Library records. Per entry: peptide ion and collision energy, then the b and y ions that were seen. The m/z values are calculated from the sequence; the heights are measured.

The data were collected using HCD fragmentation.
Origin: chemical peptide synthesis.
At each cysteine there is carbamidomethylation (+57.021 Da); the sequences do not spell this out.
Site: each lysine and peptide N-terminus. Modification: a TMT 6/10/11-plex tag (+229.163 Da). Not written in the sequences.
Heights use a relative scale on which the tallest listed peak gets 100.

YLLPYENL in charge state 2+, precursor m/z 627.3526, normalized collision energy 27
- [132.102,3] [y1]
- [246.145,18] [y2]
- [375.187,3] [y3]
- [393.234,2] [b1]
- [506.318,11] [b2]
- [619.402,100] [b3]
- [635.304,10] [y5]
- [716.454,2] [b4]
- [879.518,26] [b5]
- [1008.560,28] [b6]
- [1122.603,5] [b7]

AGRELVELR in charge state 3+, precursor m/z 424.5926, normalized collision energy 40
- [175.119,87] [y1]
- [257.669,24] [b3++]
- [288.203,100] [y2]
- [301.207,15] [b1]
- [322.190,26] [b4++]
- [358.229,19] [b2]
- [378.732,29] [b5++]
- [417.246,31] [y3]
- [428.266,22] [b6++]
- [457.775,1] [y7++]
- [486.285,5] [y8++]
- [492.787,32] [b7++]
- [516.314,37] [y4]
- [629.398,23] [y5]
- [643.372,2] [b4]
- [756.457,4] [b5]
- [758.441,18] [y6]
- [855.525,2] [b6]
- [914.542,2] [y7]
- [984.568,2] [b7]

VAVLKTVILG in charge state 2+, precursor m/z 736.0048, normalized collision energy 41
- [189.123,4] [y2]
- [329.239,44] [b1]
- [400.276,53] [b2]
- [401.276,6] [y4]
- [485.347,43] [b5++]
- [499.344,61] [b3]
- [535.871,100] [b6++]
- [536.371,37] [y8++]
- [585.405,87] [b7++]
- [612.428,37] [b4]
- [641.947,39] [b8++]
- [698.489,10] [b9++]
- [859.581,10] [y6]
- [969.686,4] [b5]
- [972.665,10] [y7]
- [1070.734,3] [b6]
- [1071.734,5] [y8]
- [1142.771,8] [y9]

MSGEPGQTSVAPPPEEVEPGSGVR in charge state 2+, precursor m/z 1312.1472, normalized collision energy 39
- [175.119,13] [y1]
- [331.209,4] [y3]
- [361.211,25] [b1]
- [418.241,5] [y4]
- [448.243,17] [b2]
- [505.264,20] [b3]
- [572.315,93] [y6]
- [634.307,100] [b4]
- [701.358,8] [y7]
- [788.381,11] [b6]
- [800.426,15] [y8]
- [916.440,23] [b7]
- [929.469,12] [y9]
- [1017.487,11] [b8]
- [1058.511,4] [y10]
- [1104.519,24] [b9]
- [1155.564,13] [y11]
- [1203.588,28] [b10]
- [1252.617,26] [y12]
- [1274.625,31] [b11]
- [1349.670,93] [y13]
- [1420.707,20] [y14]
- [1519.775,6] [y15]
- [1707.855,4] [y17]
- [1989.988,5] [y20]

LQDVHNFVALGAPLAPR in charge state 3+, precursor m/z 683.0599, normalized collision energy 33
- [272.172,3] [y2]
- [277.176,3] [y5++]
- [343.209,2] [y3]
- [343.254,2] [b1]
- [411.737,37] [b5++]
- [468.759,100] [b6++]
- [471.313,1] [b2]
- [542.293,73] [b7++]
- [553.346,19] [y5]
- [586.340,35] [b3]
- [591.827,33] [b8++]
- [624.383,6] [y6]
- [627.346,29] [b9++]
- [681.404,35] [y7]
- [681.886,2] [y13++]
- [685.408,20] [b4]
- [712.398,5] [b11++]
- [731.420,2] [y14++]
- [747.917,2] [b12++]
- [794.488,17] [y8]
- [822.467,5] [b5]
- [865.525,33] [y9]
- [964.594,12] [y10]
- [1111.662,6] [y11]
- [1225.705,4] [y12]

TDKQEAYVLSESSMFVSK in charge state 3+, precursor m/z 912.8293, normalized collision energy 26
- [376.276,48] [y1]
- [446.245,22] [b2]
- [463.308,100] [y2]
- [530.806,15] [b5++]
- [562.376,73] [y3]
- [647.856,46] [b7++]
- [697.390,100] [b8++]
- [709.445,70] [y4]
- [753.932,75] [b9++]
- [797.448,37] [b10++]
- [840.485,27] [y5]
- [861.969,48] [b11++]
- [905.485,54] [b12++]
- [927.517,28] [y6]
- [949.001,37] [b13++]
- [1014.549,53] [y7]
- [1088.056,15] [b15++]
- [1143.592,18] [y8]
- [1230.624,20] [y9]

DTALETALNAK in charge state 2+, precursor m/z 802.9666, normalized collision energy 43
- [345.197,78] [b1]
- [376.276,56] [y1]
- [446.245,67] [b2]
- [447.313,38] [y2]
- [517.282,100] [b3]
- [561.356,35] [y3]
- [630.366,58] [b4]
- [674.440,23] [y4]
- [745.477,16] [y5]
- [759.409,68] [b5]
- [846.525,16] [y6]
- [860.456,40] [b6]
- [931.493,32] [b7]
- [975.567,10] [y7]
- [1044.578,12] [b8]
- [1088.651,5] [y8]
- [1158.620,6] [b9]
- [1229.657,2] [b10]
- [1260.736,2] [y10]

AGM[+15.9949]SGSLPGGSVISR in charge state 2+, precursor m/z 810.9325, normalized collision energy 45
- [175.119,100] [y1]
- [262.151,25] [y2]
- [301.207,57] [b1]
- [358.229,52] [b2]
- [375.235,16] [y3]
- [443.261,3] [y9++]
- [505.264,6] [b3]
- [561.336,7] [y5]
- [592.296,3] [b4]
- [618.357,14] [y6]
- [649.318,4] [b5]
- [675.378,9] [y7]
- [736.350,17] [b6]
- [772.431,60] [y8]
- [849.434,9] [b7]
- [885.515,19] [y9]
- [972.547,6] [y10]
- [1029.569,49] [y11]
- [1116.601,25] [y12]

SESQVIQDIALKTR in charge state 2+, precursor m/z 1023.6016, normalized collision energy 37
- [175.119,18] [y1]
- [276.167,7] [y2]
- [317.202,20] [b1]
- [446.245,37] [b2]
- [533.277,21] [b3]
- [587.361,2] [y8++]
- [643.903,4] [y9++]
- [661.335,63] [b4]
- [693.438,2] [y10++]
- [746.509,8] [y4]
- [760.404,64] [b5]
- [800.983,9] [y12++]
- [817.546,22] [y5]
- [865.504,5] [y13++]
- [873.488,34] [b6]
- [886.022,10] [b12++]
- [930.630,100] [y6]
- [936.546,12] [b13++]
- [1001.547,23] [b7]
- [1045.657,26] [y7]
- [1116.573,69] [b8]
- [1173.715,40] [y8]
- [1229.657,12] [b9]
- [1286.799,47] [y9]
- [1300.695,9] [b10]
- [1385.868,22] [y10]
- [1413.779,5] [b11]
- [1513.926,9] [y11]
- [1600.958,20] [y12]
- [1730.001,7] [y13]
- [1771.037,3] [b12]
- [1872.084,5] [b13]

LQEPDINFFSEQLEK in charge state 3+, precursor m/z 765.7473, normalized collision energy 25
- [343.254,4] [b1]
- [373.734,4] [y4++]
- [376.276,46] [y1]
- [505.318,100] [y2]
- [600.355,22] [b3]
- [618.402,54] [y3]
- [746.461,26] [y4]
- [812.435,21] [b5]
- [875.504,14] [y5]
- [925.519,21] [b6]
- [962.536,34] [y6]
- [1039.562,49] [b7]
- [1109.604,13] [y7]
- [1186.631,33] [b8]
- [1333.699,21] [b9]
- [1420.731,9] [b10]
- [1549.774,6] [b11]

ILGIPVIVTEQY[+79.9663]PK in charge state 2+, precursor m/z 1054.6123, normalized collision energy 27
- [343.254,15] [b1]
- [376.276,5] [y1]
- [456.338,13] [b2]
- [473.328,31] [y2]
- [513.360,18] [b3]
- [626.444,100] [b4]
- [716.358,6] [y3]
- [723.497,1] [b5]
- [741.894,6] [y10++]
- [822.565,9] [b6]
- [844.417,2] [y4]
- [883.489,2] [y13++]
- [935.649,9] [b7]
- [973.459,3] [y5]
- [1034.718,11] [b8]
- [1074.507,15] [y6]
- [1135.765,3] [b9]
- [1173.575,11] [y7]
- [1264.808,5] [b10]
- [1286.660,7] [y8]
- [1392.866,2] [b11]
- [1482.781,56] [y10]
- [1595.865,1] [y11]
- [1635.896,7] [b12]
- [1652.886,4] [y12]
- [1765.970,4] [y13]